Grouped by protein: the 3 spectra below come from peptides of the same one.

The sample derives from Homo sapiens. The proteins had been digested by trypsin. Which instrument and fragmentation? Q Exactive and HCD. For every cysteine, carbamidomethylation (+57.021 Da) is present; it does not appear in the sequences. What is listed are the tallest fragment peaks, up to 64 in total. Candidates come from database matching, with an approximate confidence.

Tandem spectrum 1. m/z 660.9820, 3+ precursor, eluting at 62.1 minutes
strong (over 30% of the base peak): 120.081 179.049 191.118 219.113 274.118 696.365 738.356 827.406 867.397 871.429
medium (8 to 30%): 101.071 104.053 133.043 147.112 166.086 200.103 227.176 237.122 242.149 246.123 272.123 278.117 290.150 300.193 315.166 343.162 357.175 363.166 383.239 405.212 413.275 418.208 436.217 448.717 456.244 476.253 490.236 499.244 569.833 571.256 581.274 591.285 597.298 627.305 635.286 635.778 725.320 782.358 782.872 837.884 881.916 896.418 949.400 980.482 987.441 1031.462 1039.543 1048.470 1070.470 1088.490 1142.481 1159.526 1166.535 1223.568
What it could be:
1. AFAQYLQQCPFEDHVK - secure
Peak identities:
147.112  y1
383.239  y3
627.305  y5
871.429  y7
436.217  y7^2+
1031.462  y8
1159.526  y9
782.358  y12^2+
881.916  y14^2+
219.113  b2
290.150  b3
418.208  b4
581.274  b5
1142.481  y9-17
571.256  y9-18^2+
635.286  y10-18^2+
635.778  y10-17^2+
837.884  y13-17^2+
191.118  a2
363.166  internal AQY
405.212  internal QYL
476.253  internal AQYL
725.320  internal PFEDHV
101.071  imm(Q)
120.081  imm(F)
133.043  imm(C(cam))

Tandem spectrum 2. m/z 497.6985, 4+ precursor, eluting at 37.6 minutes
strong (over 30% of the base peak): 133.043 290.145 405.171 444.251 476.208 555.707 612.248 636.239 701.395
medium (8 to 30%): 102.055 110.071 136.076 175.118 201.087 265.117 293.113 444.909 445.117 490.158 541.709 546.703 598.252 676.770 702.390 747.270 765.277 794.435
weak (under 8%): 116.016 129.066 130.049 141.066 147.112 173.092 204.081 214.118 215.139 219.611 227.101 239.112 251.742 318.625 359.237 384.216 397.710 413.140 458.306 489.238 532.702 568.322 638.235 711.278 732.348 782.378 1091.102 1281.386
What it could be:
1. HTECCHGDLLECADDR - secure
Peak identities:
175.118  y1
290.145  y2
405.171  y3
476.208  y4
636.239  y5
318.625  y5^2+
765.277  y6
239.112  b2
413.140  b6^2+
555.707  b9^2+
612.248  b10^2+
676.770  b11^2+
747.270  y6-18
490.158  b8-18^2+
546.703  b9-18^2+
102.055  imm(E)
110.071  imm(H)
133.043  imm(C(cam))

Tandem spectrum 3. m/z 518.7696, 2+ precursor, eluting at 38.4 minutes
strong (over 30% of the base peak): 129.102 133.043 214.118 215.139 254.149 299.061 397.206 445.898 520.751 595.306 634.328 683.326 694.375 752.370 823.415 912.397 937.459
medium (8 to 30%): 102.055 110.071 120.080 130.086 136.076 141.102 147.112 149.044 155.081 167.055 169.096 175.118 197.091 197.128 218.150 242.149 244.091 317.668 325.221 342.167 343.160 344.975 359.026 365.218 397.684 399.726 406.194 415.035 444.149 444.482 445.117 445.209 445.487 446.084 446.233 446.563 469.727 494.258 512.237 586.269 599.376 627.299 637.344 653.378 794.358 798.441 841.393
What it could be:
1. VNEVTEFAK - secure
Peak identities:
147.112  y1
218.150  y2
365.218  y3
494.258  y4
595.306  y5
694.375  y6
823.415  y7
937.459  y8
214.118  b2
343.160  b3
129.102  y1-18
130.086  y1-17
197.091  b2-17
102.055  imm(E)
120.080  imm(F)

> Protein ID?
Albumin (ALB, P02768).

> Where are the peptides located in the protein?
AFAQYLQQCPFEDHVK (50-65), VNEVTEFAK (67-75), HTECCHGDLLECADDR (266-281).

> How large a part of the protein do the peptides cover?
Covered: 41 of 609 residues = 7%.